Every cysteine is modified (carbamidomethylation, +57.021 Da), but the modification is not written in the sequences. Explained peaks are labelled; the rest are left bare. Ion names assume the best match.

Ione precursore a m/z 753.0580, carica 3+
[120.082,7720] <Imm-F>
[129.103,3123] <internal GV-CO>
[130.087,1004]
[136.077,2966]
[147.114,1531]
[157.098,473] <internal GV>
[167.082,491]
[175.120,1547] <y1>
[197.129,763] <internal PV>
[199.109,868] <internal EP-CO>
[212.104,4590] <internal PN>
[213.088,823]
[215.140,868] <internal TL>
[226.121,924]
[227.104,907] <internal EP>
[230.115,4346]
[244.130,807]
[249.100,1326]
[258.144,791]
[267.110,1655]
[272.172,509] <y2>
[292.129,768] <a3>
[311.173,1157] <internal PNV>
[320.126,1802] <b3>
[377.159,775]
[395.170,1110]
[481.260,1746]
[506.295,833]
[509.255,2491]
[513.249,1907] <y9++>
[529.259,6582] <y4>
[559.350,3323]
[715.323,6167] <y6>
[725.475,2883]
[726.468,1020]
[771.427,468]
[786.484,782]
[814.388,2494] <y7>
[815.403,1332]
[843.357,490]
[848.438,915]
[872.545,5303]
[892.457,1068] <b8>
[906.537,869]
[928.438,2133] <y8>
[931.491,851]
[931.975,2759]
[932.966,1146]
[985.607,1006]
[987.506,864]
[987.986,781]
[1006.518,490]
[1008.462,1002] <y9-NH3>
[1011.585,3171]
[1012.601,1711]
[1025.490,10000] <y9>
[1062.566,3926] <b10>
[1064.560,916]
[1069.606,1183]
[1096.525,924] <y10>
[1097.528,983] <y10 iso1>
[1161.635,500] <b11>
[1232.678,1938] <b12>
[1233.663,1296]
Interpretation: DGFFKPVTLGVAPNVGEPCPR
ID confidence: near certain
Not ruled out: none
Mods: only the fixed ones | Elemental formula: C102H157N27O29S | Explained intensity: 53% | Order not shown by the fragments: D1-F3, F4-T8, L9-G10, G16-E17, P18-C19

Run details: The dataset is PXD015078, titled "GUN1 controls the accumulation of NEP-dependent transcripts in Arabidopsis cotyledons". The sample is from Arabidopsis thaliana. Sample conditions: strain: Col-0; genotype: wild type; material: seedlings (cotyledons); treatment: lincomycin; time: 6 days after sowing; extract: soluble protein fraction. Proteolysis: trypsin. Measured on Q Exactive.